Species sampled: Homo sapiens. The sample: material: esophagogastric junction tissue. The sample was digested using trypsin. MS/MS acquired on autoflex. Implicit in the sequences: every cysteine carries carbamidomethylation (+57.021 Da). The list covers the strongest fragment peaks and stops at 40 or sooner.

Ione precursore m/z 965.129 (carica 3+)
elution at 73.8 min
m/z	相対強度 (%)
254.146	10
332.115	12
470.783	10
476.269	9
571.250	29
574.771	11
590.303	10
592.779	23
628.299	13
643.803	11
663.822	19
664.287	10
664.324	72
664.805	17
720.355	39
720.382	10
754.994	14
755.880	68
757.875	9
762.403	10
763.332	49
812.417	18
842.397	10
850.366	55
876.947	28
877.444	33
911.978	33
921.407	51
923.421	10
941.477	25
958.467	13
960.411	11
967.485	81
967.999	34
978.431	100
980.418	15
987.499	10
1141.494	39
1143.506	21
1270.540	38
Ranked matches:
#1 ILGP(+15.99)GAGEMVNEAALALEYGASCEDIAR, tentative
#2 ILGPGAGEM(+15.99)VNEAALALEYGASCEDIAR, tentative
Too few site-determining ions to place the modification firmly.
From protein: Dihydrolipoyl dehydrogenase, mitochondrial (DLD, P09622) | Position in protein: 455-482
Peak assignments, taking the likeliest candidate:
- y10^2+, 571.250
- y6, 763.332
- b9, 842.397
- y7, 850.366
- y8, 921.407
- b10, 941.477
- y9-H2O, 960.411
- y9, 978.431
- y10, 1141.494
- y11, 1270.540